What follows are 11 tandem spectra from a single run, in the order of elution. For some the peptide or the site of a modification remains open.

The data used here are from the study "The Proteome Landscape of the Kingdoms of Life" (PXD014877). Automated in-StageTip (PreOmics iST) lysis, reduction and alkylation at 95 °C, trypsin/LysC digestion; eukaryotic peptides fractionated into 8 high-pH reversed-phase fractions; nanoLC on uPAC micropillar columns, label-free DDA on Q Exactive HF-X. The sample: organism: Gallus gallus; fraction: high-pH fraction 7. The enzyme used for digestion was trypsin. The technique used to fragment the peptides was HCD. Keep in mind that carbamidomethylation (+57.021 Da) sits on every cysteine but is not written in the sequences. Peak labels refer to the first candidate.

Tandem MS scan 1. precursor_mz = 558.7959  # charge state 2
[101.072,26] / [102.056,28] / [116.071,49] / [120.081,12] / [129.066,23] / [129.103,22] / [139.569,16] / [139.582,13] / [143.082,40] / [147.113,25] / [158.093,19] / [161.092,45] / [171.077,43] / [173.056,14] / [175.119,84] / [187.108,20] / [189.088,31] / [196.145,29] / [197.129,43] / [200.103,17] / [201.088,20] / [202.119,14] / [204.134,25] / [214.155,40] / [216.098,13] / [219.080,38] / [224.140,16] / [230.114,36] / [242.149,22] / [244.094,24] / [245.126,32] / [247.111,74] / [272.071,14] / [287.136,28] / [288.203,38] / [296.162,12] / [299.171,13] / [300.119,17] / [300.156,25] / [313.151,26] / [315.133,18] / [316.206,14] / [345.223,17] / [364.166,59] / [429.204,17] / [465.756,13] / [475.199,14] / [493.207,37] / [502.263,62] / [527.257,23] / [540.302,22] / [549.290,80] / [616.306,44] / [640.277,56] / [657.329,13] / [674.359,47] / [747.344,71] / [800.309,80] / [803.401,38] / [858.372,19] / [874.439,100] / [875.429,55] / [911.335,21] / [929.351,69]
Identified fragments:
m/z 175.119: y1 +R
m/z 345.223: y3 +AV
m/z 674.359: y6 +NSQ
m/z 803.401: y7 +E
m/z 874.439: y8 +A
m/z 242.149: b2 +QL
m/z 158.093: y1-NH3
m/z 657.329: y6-NH3
m/z 224.140: b2-H2O
m/z 296.162: b3-NH3
m/z 101.072: a1
m/z 214.155: a2
m/z 549.290: p-H2O 2+
m/z 287.136: internal-SQA
m/z 299.171: internal-QAV
m/z 102.056: imm. E
Shortlist: {"QLAENSQAVR as its M+1 isotope": "very high"}
Monoisotopic mass: 1114.5731 Da
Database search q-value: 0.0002
Source protein: Tripartite motif containing 35 (TRIM35, A0A8V0Y9E9)
Protein positions: 273-282
Order taken from the database: Q1-L2, N5-Q7, A8-V9

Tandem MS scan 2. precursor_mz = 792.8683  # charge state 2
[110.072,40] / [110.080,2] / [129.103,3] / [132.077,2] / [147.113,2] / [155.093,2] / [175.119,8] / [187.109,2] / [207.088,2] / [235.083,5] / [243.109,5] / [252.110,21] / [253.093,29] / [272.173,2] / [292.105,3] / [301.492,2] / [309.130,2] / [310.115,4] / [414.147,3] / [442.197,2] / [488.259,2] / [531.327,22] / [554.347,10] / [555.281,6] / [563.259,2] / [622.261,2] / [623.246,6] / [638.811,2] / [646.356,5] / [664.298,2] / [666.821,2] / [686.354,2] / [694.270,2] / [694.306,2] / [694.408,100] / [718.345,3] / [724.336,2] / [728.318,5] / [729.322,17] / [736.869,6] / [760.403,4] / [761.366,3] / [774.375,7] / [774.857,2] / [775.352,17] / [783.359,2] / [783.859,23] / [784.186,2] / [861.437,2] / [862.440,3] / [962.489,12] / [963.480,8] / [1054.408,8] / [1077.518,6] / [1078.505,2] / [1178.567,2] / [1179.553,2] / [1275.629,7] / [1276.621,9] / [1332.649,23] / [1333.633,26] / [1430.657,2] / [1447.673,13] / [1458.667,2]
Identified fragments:
m/z 175.119: y1 +R
m/z 531.327: y5
m/z 646.356: y6 +D
m/z 760.403: y7 +N
m/z 861.437: y8 +T
m/z 962.489: y9 +T
m/z 1077.518: y10 +D
m/z 1178.567: y11 +T
m/z 1275.629: y12 +P
m/z 1332.649: y13 +G
m/z 666.821: y13 2+
m/z 1447.673: y14 +N[Deamidated]
m/z 724.336: y14 2+
m/z 253.093: b2 +HN[Deamidated]
m/z 310.115: b3 +G
m/z 623.246: b6 +PTD
m/z 1054.408: b10
m/z 1430.657: y14-NH3
m/z 235.083: b2-H2O
m/z 292.105: b3-H2O
m/z 783.859: p-H2O 2+
m/z 110.072: imm. H
Shortlist: {"HN[Deamidated]GPTDTTNDGTVVR": "high"}
Monoisotopic mass: 1583.7176 Da
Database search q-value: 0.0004
Order taken from the database: G11-V14

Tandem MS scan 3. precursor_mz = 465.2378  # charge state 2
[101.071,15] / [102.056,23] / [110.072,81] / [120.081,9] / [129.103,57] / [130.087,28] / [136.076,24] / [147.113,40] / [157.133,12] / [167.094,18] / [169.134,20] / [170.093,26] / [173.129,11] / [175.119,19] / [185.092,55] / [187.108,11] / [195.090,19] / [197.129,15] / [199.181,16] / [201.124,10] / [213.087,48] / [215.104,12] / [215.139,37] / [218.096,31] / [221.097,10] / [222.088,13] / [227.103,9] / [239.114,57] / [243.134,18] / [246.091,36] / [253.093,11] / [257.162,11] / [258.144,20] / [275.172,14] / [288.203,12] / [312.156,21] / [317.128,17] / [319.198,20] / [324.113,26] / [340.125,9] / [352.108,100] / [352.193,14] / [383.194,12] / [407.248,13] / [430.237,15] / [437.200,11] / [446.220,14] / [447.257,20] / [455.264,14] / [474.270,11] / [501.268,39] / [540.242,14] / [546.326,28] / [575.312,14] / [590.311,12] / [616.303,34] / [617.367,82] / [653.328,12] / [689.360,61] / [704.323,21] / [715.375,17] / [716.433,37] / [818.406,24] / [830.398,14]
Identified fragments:
m/z 175.119: y1 +R
m/z 430.237: y4 +ASP
m/z 616.303: y6 +GE
m/z 715.375: y7 +V
m/z 830.398: y8 +D
m/z 215.104: b2 +VD
m/z 187.108: a2
m/z 102.056: imm. E
Shortlist: {"VDVGEASPR": "moderate"}

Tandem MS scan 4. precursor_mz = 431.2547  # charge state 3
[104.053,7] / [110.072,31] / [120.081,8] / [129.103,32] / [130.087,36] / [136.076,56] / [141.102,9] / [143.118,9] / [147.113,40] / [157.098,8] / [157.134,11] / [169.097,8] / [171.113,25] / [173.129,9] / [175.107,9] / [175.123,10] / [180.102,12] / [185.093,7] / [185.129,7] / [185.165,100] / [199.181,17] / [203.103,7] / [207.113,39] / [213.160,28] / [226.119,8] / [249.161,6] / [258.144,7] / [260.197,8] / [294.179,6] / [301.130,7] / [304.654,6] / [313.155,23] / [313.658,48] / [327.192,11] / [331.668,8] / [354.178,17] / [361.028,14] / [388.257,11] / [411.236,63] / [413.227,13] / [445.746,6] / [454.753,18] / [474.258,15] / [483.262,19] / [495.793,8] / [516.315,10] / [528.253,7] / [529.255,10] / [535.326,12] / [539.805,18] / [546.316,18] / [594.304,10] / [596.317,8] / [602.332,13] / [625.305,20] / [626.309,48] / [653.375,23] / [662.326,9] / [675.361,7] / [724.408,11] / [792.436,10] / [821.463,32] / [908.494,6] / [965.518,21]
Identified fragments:
m/z 147.113: y1 +K
m/z 260.197: y2 +L
m/z 388.257: y4 +AG
m/z 516.315: y5 +Q
m/z 653.375: y6 +H
m/z 327.192: y6 2+
m/z 724.408: y7 +A
m/z 821.463: y8 +P
m/z 411.236: y8 2+
m/z 908.494: y9 +S
m/z 454.753: y9 2+
m/z 965.518: y10 +G
m/z 483.262: y10 2+
m/z 539.805: y11 2+ +I
m/z 213.160: b2 +VI
m/z 129.103: y1-H2O
m/z 130.087: y1-NH3
m/z 445.746: y9-H2O 2+
m/z 474.258: y10-H2O 2+
m/z 185.165: a2
m/z 141.102: internal-PA-CO
m/z 143.118: internal-IG-CO
m/z 157.098: internal-SP-CO
m/z 169.097: internal-PA
m/z 171.113: internal-IG
m/z 185.093: internal-SP
m/z 258.144: internal-IGS
m/z 110.072: imm. H
Shortlist: {"VIIGSPAHQAGLK as its M+1 isotope": "very high"}
Monoisotopic mass: 1289.7456 Da
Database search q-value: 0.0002
Order taken from the database: V1-I2, A10-G11

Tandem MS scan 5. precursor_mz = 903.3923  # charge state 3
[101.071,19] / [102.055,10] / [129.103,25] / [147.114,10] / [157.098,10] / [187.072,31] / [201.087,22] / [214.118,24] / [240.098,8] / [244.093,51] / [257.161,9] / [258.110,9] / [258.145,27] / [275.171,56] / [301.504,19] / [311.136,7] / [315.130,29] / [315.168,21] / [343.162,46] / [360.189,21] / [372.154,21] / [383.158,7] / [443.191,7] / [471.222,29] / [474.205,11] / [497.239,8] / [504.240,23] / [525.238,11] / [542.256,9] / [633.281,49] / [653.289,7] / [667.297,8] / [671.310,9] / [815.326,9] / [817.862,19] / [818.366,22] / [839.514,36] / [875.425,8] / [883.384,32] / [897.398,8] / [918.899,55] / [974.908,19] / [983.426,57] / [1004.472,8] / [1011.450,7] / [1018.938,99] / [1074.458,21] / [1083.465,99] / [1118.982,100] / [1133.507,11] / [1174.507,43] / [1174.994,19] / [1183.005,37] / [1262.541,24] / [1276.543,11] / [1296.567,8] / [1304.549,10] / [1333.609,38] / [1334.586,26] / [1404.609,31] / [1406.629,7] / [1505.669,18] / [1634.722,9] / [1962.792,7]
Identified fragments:
m/z 147.114: y1 +K
m/z 275.171: y2 +Q
m/z 504.240: y5 +GGD
m/z 633.281: y6 +E
m/z 875.425: y8 +NK
m/z 1004.472: y9 +E
m/z 1133.507: y10 +E
m/z 1262.541: y11 +E
m/z 1333.609: y12 +A
m/z 667.297: y12 2+
m/z 1404.609: y13 +A
m/z 1505.669: y14 +T
m/z 1634.722: y15 +E
m/z 817.862: y15 2+
m/z 883.384: y16 2+ +M
m/z 918.899: y17 2+ +A
m/z 983.426: y18 2+ +E
m/z 1018.938: y19 2+ +A
m/z 1083.465: y20 2+ +E
m/z 1118.982: y21 2+ +A
m/z 1183.005: y22 2+ +Q
m/z 1304.549: y25 2+ +GGE
m/z 157.098: b2 +VG
m/z 214.118: b3 +G
m/z 343.162: b4 +E
m/z 471.222: b5 +Q
m/z 542.256: b6 +A
m/z 671.310: b7 +E
m/z 257.161: y2-H2O
m/z 258.145: y2-NH3
m/z 974.908: y18-NH3 2+
m/z 1074.458: y20-H2O 2+
m/z 1174.507: y22-NH3 2+
m/z 525.238: b6-NH3
m/z 653.289: b7-H2O
m/z 129.103: a2
m/z 315.168: a4
m/z 897.398: p-NH3 3+
m/z 187.072: internal-GE
m/z 201.087: internal-AE
m/z 240.098: internal-EQ-H2O
m/z 244.093: internal-EN
m/z 258.110: internal-EQ
m/z 315.130: internal-GEQ
m/z 372.154: internal-GGEQ
m/z 101.071: imm. Q
m/z 102.055: imm. E
m/z 818.366: y15 2+ isotope
Shortlist: {"VGGEQAEAEAMETAAEEENKEGGDQK as its M+1 isotope": "very high"}
Monoisotopic mass: 2706.1563 Da
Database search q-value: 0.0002
Source protein: Interleukin enhancer binding factor 3-like protein (ILF3, I3VQH4)
Protein positions: 55-80
Order taken from the database: N19-K20, G22-D24

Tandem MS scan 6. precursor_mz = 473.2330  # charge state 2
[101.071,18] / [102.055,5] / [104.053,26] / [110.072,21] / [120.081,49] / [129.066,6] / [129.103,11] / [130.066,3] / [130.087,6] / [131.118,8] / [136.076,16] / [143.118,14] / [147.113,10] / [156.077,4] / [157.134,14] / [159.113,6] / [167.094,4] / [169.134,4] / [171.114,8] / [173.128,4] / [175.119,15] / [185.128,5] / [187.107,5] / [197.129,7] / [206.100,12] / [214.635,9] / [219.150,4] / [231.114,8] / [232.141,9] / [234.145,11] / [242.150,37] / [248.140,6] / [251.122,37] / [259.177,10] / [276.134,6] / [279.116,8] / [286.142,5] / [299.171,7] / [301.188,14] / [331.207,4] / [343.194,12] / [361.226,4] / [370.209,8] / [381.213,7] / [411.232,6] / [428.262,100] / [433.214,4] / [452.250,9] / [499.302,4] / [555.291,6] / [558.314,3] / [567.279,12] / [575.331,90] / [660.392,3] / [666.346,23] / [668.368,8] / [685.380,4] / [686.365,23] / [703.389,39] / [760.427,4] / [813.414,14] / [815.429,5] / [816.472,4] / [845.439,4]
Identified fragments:
m/z 147.113: y1 +K
m/z 234.145: y2 +S
m/z 381.213: y3 +F
m/z 452.250: y4 +A
m/z 567.279: y5 +D
m/z 666.346: y6 +V
m/z 813.414: y7 +F
m/z 279.116: b2 +MF
m/z 129.103: y1-H2O
m/z 130.087: y1-NH3
m/z 251.122: a2
m/z 286.142: internal-VDA
m/z 104.053: imm. M
m/z 120.081: imm. F
Shortlist: {"MFVDAFSK as its M+1 isotope": "very high"}
Monoisotopic mass: 943.4473 Da
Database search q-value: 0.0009
Order taken from the database: none

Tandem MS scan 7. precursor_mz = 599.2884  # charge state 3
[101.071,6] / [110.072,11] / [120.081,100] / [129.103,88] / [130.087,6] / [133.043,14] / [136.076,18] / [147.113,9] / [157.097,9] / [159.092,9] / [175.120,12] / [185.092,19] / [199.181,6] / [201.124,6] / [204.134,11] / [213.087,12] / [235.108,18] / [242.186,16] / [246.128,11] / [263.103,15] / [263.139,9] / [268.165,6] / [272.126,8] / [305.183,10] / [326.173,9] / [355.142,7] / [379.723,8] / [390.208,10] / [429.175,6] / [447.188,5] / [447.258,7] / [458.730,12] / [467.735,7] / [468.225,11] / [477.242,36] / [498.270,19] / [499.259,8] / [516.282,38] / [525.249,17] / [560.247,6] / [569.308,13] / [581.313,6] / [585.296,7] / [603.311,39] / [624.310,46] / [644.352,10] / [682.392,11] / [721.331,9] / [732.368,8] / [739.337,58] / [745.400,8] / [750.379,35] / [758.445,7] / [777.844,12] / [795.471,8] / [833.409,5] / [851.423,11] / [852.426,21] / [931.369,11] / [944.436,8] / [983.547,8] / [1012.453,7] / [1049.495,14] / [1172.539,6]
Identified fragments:
m/z 175.120: y1 +R
m/z 390.208: y3 +TN
m/z 477.242: y4 +S
m/z 624.310: y5 +F
m/z 739.337: y6 +D
m/z 852.426: y7 +L
m/z 1012.453: y8 +C
m/z 777.844: y13 2+
m/z 242.186: b2 +LK
m/z 944.436: b8
m/z 1172.539: b10 +LD
m/z 721.331: y6-H2O
m/z 326.173: internal-PDL
m/z 120.081: imm. F
m/z 133.043: imm. C(cam)
Shortlist: {"LKPDLGCCLDFSTNR": "very high"}
Monoisotopic mass: 1794.8393 Da
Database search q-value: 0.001
Source protein: MYB binding protein 1a (MYBBP1A, A0A8V1AI99)
Protein positions: 416-430
Specificity: one end was not made by the enzyme
Order taken from the database: L1-K2, P3-C7, T13-N14

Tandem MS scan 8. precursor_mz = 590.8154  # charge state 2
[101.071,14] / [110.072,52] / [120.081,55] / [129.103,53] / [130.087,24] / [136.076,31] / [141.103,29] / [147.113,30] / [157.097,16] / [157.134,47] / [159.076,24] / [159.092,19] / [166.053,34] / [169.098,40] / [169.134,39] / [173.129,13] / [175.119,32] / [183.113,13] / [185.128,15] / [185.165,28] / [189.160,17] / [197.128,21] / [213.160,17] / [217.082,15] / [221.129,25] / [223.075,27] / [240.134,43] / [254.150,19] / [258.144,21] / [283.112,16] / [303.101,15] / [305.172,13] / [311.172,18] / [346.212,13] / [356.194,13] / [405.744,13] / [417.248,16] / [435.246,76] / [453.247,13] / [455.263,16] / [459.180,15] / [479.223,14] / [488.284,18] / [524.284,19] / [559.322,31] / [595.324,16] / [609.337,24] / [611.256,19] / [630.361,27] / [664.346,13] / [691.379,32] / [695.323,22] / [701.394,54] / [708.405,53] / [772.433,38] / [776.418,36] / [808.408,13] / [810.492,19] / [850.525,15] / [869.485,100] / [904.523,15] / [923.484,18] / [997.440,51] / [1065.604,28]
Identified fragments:
m/z 147.113: y1 +K
m/z 776.418: y8
m/z 923.484: y9 +F
m/z 157.097: b2 +GV
m/z 258.144: b3 +T
m/z 130.087: y1-NH3
m/z 240.134: b3-H2O
m/z 129.103: a2
m/z 120.081: imm. F
Shortlist: {"GVTFDSGGISLK": "moderate"}

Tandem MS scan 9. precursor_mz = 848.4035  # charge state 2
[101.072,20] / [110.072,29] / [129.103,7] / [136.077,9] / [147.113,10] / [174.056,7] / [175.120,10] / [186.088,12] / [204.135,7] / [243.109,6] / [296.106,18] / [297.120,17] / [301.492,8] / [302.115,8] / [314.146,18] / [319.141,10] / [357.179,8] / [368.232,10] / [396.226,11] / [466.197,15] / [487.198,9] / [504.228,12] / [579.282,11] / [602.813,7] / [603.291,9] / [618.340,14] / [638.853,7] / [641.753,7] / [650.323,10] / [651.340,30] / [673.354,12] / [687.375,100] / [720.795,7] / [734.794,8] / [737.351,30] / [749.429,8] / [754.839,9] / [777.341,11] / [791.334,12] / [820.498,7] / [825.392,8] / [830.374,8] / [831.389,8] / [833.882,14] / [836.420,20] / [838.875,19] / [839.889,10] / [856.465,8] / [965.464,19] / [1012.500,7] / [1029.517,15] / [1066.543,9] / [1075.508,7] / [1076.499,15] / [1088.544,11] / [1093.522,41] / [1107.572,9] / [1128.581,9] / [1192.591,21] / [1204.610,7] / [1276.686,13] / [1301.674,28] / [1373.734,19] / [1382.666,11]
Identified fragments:
m/z 147.113: y1 +K
m/z 204.135: y2 +G
m/z 466.197: y4 +M[Oxidation]D
m/z 579.282: y5 +L
m/z 650.323: y6 +A
m/z 737.351: y7 +S
m/z 836.420: y8 +V
m/z 965.464: y9 +E
m/z 1093.522: y10 +Q
m/z 1192.591: y11 +V
m/z 1382.666: y12 +W[Trp->Kynurenin]
m/z 186.088: b2 +AN
m/z 314.146: b3 +Q
m/z 603.291: b5 +W[Trp->Kynurenin]V
m/z 129.103: y1-H2O
m/z 673.354: y7-CH4SO
m/z 1029.517: y10-CH4SO
m/z 1075.508: y10-H2O
m/z 1076.499: y10-NH3
m/z 297.120: b3-NH3
m/z 487.198: b4-NH3
m/z 839.889: p-NH3 2+
m/z 357.179: internal-VQE
m/z 101.072: imm. Q
Shortlist: {"ANQW[Trp->Kynurenin]VQEVSALM[Oxidation]DGK": "high"}
Monoisotopic mass: 1694.7934 Da
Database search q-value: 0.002
Source protein: Alanine--tRNA ligase (AARS1, A0A8V0ZSD4)
Protein positions: 964-978
Order taken from the database: A1-N2, M12-D13

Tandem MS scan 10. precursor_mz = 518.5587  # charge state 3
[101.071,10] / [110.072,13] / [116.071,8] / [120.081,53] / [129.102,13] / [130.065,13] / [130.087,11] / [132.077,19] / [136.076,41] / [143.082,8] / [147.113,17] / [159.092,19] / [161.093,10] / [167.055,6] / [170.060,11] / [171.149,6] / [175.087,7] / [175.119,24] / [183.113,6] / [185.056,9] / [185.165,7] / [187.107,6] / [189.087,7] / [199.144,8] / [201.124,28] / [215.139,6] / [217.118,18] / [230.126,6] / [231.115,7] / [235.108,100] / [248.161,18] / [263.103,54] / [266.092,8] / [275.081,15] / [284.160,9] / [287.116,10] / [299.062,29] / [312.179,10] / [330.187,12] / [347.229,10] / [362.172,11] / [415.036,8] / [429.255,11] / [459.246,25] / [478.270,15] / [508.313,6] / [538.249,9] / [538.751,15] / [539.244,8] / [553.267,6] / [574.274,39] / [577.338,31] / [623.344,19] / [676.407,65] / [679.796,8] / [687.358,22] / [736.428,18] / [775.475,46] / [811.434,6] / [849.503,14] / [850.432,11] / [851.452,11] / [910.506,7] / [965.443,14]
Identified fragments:
m/z 175.119: y1 +R
m/z 312.179: y2 +H
m/z 459.246: y3 +F
m/z 230.126: y3 2+
m/z 574.274: y4 +D
m/z 687.358: y5 +L
m/z 850.432: y6 +Y
m/z 965.443: y7 +N[Deamidated]
m/z 275.081: b2 +NC
m/z 538.249: y8-H2O 2+
m/z 538.751: y8-NH3 2+
m/z 101.071: imm. Q
m/z 110.072: imm. H
m/z 120.081: imm. F
m/z 136.076: imm. Y
m/z 159.092: imm. W
Shortlist: {"NCWQN[Deamidated]YLDFHR": "high"}
Monoisotopic mass: 1552.6517 Da
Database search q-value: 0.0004
Order taken from the database: N1-C2, W3-Q4

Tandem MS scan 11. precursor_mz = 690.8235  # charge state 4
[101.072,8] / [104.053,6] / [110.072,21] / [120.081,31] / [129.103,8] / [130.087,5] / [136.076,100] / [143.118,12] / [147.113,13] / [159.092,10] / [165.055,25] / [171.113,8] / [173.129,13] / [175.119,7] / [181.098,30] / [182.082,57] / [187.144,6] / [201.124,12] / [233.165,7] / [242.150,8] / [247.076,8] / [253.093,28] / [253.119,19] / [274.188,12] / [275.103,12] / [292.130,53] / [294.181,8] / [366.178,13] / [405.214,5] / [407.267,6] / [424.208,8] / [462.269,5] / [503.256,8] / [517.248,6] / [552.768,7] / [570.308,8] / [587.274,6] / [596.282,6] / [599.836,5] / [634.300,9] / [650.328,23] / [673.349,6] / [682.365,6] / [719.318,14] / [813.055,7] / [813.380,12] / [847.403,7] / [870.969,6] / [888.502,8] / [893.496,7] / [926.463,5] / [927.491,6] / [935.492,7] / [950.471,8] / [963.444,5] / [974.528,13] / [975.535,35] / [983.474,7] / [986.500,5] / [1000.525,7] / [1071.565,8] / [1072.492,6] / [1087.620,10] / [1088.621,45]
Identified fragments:
m/z 182.082: y1 +Y
m/z 253.119: y2 +A
m/z 253.093: b2 +DH
m/z 366.178: b3 +L
m/z 847.403: b8
m/z 424.208: b8 2+
m/z 517.248: b9 2+ +W
m/z 552.768: b10 2+ +A
m/z 596.282: b11 2+ +S
m/z 719.318: b13 2+ +MD
m/z 813.055: b23 3+
m/z 587.274: b11-H2O 2+
m/z 104.053: imm. M
m/z 110.072: imm. H
m/z 136.076: imm. Y
m/z 159.092: imm. W
Shortlist: {"DHLTAATHWASMDPGVVHPELNGAAY": "high"}
Monoisotopic mass: 2759.2762 Da
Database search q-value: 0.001
Source protein: C-terminal binding protein 1 (CTBP1, A0A8V0YVU5)
Protein positions: 363-388
Specificity: one end was not made by the enzyme
Order taken from the database: D1-H2, T4-H8, M12-D13, P14-G23